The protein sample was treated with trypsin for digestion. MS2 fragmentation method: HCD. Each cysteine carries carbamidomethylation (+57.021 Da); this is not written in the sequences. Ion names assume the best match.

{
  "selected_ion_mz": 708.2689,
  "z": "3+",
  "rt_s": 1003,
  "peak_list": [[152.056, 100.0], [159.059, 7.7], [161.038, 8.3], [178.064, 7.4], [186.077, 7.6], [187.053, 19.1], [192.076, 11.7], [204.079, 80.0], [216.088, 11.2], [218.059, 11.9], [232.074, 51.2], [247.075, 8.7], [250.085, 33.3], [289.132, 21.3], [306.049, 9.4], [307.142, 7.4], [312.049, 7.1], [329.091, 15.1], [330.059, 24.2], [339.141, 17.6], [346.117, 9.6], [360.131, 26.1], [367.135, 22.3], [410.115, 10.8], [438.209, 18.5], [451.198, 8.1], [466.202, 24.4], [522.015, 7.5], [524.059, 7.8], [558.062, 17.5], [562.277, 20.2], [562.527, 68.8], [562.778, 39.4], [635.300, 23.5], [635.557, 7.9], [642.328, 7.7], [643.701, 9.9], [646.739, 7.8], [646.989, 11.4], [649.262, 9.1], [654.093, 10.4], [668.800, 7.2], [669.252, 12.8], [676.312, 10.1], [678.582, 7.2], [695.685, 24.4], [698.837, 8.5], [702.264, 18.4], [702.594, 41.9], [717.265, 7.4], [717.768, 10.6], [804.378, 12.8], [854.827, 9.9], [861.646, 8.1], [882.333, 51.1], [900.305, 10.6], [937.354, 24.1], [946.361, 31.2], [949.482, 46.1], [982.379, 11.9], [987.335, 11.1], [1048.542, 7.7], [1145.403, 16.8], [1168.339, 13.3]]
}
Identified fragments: [(204.079, "a2"), (232.074, "b2"), (250.085, "y2"), (346.117, "int QGC"), (360.131, "b3"), (410.115, "y3"), (702.264, "precursor-H2O+++"), (702.594, "precursor-NH3+++"), (717.265, "y12++"), (717.768, "y12++ M+1"), (882.333, "y15++"), (900.305, "y7"), (937.354, "b16++"), (946.361, "y16++"), (987.335, "y8"), (1145.403, "y10")]
Peptide matches:
1) CAQGCICKGTSDKCSCCA	90%
PTMs: only the fixed ones; Calculated monoisotopic mass: 2121.7829 Da; Precursor error: +0.9 ppm; Bond coverage: 8 of 17; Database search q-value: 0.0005; Measured neutral mass: 2121.785 Da